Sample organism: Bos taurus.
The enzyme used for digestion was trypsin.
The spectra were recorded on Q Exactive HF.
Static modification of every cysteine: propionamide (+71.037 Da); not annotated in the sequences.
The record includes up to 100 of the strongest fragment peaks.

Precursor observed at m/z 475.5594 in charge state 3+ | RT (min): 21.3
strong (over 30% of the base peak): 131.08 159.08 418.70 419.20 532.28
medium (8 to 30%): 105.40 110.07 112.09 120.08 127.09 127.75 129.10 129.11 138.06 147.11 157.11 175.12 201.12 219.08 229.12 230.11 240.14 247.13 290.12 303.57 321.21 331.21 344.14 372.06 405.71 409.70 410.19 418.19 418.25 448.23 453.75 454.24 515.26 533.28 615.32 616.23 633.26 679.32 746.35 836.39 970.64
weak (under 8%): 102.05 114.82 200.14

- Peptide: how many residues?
  The peptide is 14 residues long.

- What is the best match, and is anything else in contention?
  #1 SAAM(+15.99)AANLM(+15.99)NSGVR (prob. 0.99)

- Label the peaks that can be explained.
  y1+ at 175.12, y3+ at 331.21, y5+ at 532.28, y6+ at 679.32, b2+ at 159.08, b3+ at 230.11, b7+ at 633.26, b8+ at 746.35, y1-H2O+ at 157.11, y5-NH3+ at 515.26, y6-CH4SO+ at 615.32, a2+ at 131.08, internal-AAM(+15.99) at 290.12, immonium R-NH3 at 112.09, immonium R at 129.11